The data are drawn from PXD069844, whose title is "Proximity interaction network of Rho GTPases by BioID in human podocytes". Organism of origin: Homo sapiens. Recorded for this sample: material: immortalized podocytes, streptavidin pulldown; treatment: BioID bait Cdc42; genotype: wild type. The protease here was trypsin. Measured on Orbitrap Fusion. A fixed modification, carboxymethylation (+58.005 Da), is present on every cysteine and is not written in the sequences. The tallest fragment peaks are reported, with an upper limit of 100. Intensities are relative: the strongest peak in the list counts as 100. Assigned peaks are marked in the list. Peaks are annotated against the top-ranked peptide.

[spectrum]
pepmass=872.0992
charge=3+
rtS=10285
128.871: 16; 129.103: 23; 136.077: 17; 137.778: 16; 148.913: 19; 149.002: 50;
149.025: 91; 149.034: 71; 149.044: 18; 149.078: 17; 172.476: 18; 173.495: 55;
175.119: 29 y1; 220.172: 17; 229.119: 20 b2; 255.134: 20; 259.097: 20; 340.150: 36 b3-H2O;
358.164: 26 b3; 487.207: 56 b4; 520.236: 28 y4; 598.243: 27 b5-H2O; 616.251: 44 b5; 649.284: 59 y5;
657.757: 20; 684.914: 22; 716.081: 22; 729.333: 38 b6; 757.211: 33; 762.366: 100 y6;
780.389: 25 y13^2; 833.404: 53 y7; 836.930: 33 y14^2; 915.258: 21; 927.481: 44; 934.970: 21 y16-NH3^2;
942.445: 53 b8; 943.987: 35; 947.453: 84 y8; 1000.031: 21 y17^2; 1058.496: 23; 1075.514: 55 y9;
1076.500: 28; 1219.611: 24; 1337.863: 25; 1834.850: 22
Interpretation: (+27.99)-VTEEEINVLKQDLQNALEESER
Match probability: 0.90
Lower-ranked matches: none found
Molecular formula: C109H180N30O44; Calculated mass: 2613.2770 Da; Explained intensity: 51%; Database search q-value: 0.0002; Protein: Ankycorbin (RAI14, Q9P0K7); Organism: Homo sapiens; Residues whose order the peaks leave open: V1-T2, N7-V8, K10-L13, E19-E21